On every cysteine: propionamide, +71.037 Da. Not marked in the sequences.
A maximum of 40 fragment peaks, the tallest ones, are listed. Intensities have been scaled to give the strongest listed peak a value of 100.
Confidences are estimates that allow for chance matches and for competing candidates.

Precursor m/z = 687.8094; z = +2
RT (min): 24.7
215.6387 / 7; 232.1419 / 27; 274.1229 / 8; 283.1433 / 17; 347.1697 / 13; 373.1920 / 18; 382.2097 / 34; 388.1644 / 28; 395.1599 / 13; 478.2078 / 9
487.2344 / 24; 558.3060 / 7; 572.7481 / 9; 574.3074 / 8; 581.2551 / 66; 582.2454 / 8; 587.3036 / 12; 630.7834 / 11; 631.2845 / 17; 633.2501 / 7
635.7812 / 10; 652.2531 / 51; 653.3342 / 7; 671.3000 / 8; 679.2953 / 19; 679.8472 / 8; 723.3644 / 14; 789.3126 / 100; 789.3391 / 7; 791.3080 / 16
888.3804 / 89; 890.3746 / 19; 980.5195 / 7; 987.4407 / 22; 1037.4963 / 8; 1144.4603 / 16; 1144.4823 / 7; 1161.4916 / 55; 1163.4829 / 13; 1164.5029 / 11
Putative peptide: NVCVVHCMDGR - 0.99
Mods: only the fixed ones | Precursor error: +2.9 ppm | From protein: Cyclin-G-associated kinase (GAK, O14976) | Protein's organism: Homo sapiens | Order taken from the database: G10-R11
Fragment assignments: 232.14 [y2] | 274.12 [internal VC] | 347.17 [y3] | 373.19 [internal VCV] | 388.16 [b3] | 395.16 [y6++] | 478.21 [y4] | 487.23 [b4] | 572.75 [y9-NH3++] | 581.26 [y9++] | 630.78 [y10++] | 652.25 [y5] | 679.30 [precursor-NH3++] | 723.36 [b6] | 789.31 [y6] | 888.38 [y7] | 987.44 [y8] | 1144.46 [y9-NH3] | 1161.49 [y9]

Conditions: Species of origin: Homo sapiens. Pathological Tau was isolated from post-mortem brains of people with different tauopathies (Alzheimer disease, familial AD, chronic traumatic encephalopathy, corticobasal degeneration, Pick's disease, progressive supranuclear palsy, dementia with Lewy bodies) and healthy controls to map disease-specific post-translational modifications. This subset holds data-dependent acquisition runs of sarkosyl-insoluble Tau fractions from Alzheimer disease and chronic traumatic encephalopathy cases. The sample: material: cerebral cortex; clinical group: chronic traumatic encephalopathy; extract: sarkosyl-insoluble fraction. Proteolytic enzyme: trypsin. Which instrument? timsTOF Pro.